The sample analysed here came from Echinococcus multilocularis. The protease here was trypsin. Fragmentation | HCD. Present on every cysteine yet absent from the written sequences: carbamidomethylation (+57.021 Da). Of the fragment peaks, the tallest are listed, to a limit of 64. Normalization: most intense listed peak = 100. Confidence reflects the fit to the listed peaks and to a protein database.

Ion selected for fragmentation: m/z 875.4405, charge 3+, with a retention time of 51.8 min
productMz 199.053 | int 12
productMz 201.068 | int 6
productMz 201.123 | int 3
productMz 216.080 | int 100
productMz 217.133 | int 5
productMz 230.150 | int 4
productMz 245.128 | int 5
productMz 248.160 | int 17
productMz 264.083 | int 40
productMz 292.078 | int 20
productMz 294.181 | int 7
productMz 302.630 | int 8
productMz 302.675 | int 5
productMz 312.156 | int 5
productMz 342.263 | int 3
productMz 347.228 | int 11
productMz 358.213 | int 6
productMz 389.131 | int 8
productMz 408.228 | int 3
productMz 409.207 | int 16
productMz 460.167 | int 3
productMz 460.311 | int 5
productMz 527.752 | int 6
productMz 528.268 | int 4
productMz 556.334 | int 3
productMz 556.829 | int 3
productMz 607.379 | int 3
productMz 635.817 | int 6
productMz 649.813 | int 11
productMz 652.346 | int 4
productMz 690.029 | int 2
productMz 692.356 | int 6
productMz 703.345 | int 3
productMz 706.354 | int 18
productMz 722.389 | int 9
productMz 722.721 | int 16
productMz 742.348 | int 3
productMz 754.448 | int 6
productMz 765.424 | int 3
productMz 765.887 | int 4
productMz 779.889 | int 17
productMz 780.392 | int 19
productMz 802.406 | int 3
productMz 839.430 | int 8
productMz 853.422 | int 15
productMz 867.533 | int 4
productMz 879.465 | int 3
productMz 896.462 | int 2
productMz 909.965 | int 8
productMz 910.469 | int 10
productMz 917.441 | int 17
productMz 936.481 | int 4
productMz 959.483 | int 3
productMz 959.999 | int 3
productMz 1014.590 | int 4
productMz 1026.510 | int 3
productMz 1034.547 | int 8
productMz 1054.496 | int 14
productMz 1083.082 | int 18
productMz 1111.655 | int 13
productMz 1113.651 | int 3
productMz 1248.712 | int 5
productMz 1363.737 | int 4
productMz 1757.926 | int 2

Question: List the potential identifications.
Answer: CMPAPPVDFFVDHPFIFFIVTK
Confidence: 99%

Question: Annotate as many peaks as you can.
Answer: a2 (264.083), b2 (292.078), y18++ (1083.082), y2 (248.160), int PPVD (409.207), y9 (1111.655), y3 (347.228), b3 (389.131), y17++ (1034.547), int PPV (294.181), y6 (754.448), int PFI (358.213), int PVD (312.156), y10 (1248.712), y4 (460.311), y7 (867.533), y2-H2O (230.150), y11 (1363.737), int PFIFF (652.346), y15++ (936.481), y5 (607.379), y9++ (556.334), int PPVDFF (703.345), int FIF (408.228), b4 (460.167)

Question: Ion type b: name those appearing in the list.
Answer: b2, b3 and b4.

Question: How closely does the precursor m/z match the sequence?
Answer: Theoretical m/z = 875.4409, thus error = -0.4 ppm.

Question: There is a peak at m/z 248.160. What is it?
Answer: m/z 248.160 represents y2, namely the last 2 residues (TK), charge 1+.